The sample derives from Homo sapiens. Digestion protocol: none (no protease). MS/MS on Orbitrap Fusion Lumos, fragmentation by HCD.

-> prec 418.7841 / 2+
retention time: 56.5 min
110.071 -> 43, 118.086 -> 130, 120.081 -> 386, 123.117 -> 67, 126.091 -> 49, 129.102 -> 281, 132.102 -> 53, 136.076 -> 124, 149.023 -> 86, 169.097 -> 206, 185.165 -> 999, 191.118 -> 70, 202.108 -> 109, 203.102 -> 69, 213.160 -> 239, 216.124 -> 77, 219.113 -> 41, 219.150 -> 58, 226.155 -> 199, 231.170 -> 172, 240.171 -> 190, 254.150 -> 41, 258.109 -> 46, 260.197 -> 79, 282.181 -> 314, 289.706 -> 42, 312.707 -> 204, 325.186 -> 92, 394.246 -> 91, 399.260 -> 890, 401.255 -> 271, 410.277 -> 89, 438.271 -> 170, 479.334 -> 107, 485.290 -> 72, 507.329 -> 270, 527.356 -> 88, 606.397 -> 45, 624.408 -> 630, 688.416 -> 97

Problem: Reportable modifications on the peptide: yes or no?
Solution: Modifications to report: none.

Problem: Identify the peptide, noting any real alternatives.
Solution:
  VLPKPALV | 0.99

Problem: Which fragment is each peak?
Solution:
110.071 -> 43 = n/a, 118.086 -> 130 = y1+, 120.081 -> 386 = n/a, 123.117 -> 67 = n/a, 126.091 -> 49 = n/a, 129.102 -> 281 = n/a, 132.102 -> 53 = n/a, 136.076 -> 124 = n/a, 149.023 -> 86 = n/a, 169.097 -> 206 = int(PA), 185.165 -> 999 = a2+, 191.118 -> 70 = n/a, 202.108 -> 109 = n/a, 203.102 -> 69 = n/a, 213.160 -> 239 = b2+, 216.124 -> 77 = n/a, 219.113 -> 41 = n/a, 219.150 -> 58 = n/a, 226.155 -> 199 = int(PK), 231.170 -> 172 = y2+, 240.171 -> 190 = n/a, 254.150 -> 41 = n/a, 258.109 -> 46 = n/a, 260.197 -> 79 = n/a, 282.181 -> 314 = int(PAL), 289.706 -> 42 = n/a, 312.707 -> 204 = y6++, 325.186 -> 92 = n/a, 394.246 -> 91 = int(PKPA), 399.260 -> 890 = y4+, 401.255 -> 271 = n/a, 410.277 -> 89 = int(KPAL), 438.271 -> 170 = n/a, 479.334 -> 107 = n/a, 485.290 -> 72 = n/a, 507.329 -> 270 = int(PKPAL), 527.356 -> 88 = y5+, 606.397 -> 45 = b6+, 624.408 -> 630 = y6+, 688.416 -> 97 = n/a

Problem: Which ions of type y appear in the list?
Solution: y1, y2, y4, y5 and y6.

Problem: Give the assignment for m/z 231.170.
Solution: m/z 231.170, ion y2+, the last 2 residues (LV), charge 1+.

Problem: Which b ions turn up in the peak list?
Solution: b2 and b6.

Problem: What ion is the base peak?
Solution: The ion a2+ gives the peak at m/z 185.165; it corresponds to the first 2 residues (VL), charge 1+, minus CO.